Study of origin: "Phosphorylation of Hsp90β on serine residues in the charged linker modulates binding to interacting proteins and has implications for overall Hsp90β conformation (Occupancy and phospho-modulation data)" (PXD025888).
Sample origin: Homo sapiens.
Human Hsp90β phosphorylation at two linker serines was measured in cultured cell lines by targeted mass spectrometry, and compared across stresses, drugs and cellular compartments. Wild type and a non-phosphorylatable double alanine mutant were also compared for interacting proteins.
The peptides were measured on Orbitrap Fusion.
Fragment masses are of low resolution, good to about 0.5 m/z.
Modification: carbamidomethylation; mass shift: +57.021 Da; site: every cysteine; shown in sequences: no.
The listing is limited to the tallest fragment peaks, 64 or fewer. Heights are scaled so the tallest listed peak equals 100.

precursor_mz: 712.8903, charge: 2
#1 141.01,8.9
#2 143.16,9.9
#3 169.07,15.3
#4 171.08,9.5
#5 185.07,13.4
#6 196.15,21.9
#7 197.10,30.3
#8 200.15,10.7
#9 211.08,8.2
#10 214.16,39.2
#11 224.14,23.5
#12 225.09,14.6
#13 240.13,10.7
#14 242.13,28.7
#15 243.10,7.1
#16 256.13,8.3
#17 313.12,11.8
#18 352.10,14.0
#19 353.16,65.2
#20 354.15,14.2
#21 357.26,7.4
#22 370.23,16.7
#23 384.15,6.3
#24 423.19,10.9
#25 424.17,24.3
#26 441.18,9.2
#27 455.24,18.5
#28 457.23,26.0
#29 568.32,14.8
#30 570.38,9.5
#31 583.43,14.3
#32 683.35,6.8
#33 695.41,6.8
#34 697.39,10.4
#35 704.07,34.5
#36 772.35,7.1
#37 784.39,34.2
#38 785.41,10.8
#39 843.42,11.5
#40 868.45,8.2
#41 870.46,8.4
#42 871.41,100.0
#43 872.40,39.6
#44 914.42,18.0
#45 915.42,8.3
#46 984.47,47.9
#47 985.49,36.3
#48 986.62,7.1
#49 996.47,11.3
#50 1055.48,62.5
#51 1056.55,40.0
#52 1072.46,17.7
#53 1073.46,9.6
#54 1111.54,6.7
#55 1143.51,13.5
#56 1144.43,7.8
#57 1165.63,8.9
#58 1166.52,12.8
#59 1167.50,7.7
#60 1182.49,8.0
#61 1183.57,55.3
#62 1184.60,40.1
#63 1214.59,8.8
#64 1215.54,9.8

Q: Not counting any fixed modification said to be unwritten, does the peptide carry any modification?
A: Yes. To report: a heavy SILAC label on R13.

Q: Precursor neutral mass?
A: From (m/z − 1.00728) × 2 we get 1423.766 Da.

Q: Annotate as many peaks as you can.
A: 185.07 y1, 214.16 a2, 224.14 b2-H2O, 242.13 b2, 256.13 y2, 352.10 b3-H2O, 353.16 b3-NH3, 354.15 b3-NH3 iso1, 370.23 b3, 384.15 y3, 423.19 b4-H2O, 424.17 b4-NH3, 441.18 b4, 455.24 y4, 568.32 y5, 697.39 y6, 704.07 parent-H2O^2+, 784.39 y7, 785.41 y7 iso1, 871.41 y8, 872.40 y8 iso1, 984.47 y9, 985.49 y9 iso1, 1055.48 y10, 1056.55 y10 iso1, 1165.63 y11-H2O, 1183.57 y11, 1184.60 y11 iso1

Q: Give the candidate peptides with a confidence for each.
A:
1) QLQALSSELAQAR(+10.01) | near certain

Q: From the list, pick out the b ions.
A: b2, b3 and b4.